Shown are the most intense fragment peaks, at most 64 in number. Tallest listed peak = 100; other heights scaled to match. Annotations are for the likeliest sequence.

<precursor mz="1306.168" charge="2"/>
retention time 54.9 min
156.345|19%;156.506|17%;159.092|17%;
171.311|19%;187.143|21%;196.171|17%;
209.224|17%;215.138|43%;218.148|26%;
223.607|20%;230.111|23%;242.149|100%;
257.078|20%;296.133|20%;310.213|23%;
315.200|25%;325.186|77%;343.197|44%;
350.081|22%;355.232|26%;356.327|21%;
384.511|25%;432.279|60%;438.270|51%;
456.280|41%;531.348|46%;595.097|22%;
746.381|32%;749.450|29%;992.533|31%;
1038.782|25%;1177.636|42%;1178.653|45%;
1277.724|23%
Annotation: 218.148 -> y2, 432.279 -> y4, 531.348 -> y5, 749.450 -> y7, 992.533 -> y9, 1177.636 -> y11, 242.149 -> b3, 355.232 -> b4, 456.280 -> b5, 438.270 -> b5-H2O, 187.143 -> int(IT-CO), 215.138 -> int(IT)
Ranking:
- GAIITLNC[Carbamidomethyl]ETDFVGKNEAFVTLAK (confidence 90%)
Modifications: carbamidomethylation on C8
Theoretical neutral mass: 2610.3363 Da
Share of listed intensity explained: 47%
Backbone bonds with an ion: 9 of 23
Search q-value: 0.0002
Protein match: Elongation factor Ts (tsf, A5FJI4)
Protein positions: 73-96
Protein's organism: Flavobacterium johnsoniae
Residues the ladder does not order: G1-I3, L6-V13, G14-K15, N16-E17, A18-F19, T21-L22, A23-K24

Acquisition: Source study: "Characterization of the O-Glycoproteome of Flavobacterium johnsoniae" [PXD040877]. Derived from Flavobacterium johnsoniae UW101. Recorded for this sample: strain: UW101; material: soluble fraction; extract: SDS-PAGE gel bands, trypsin digest. The proteins underwent trypsin digestion. MS used: Orbitrap Fusion Lumos.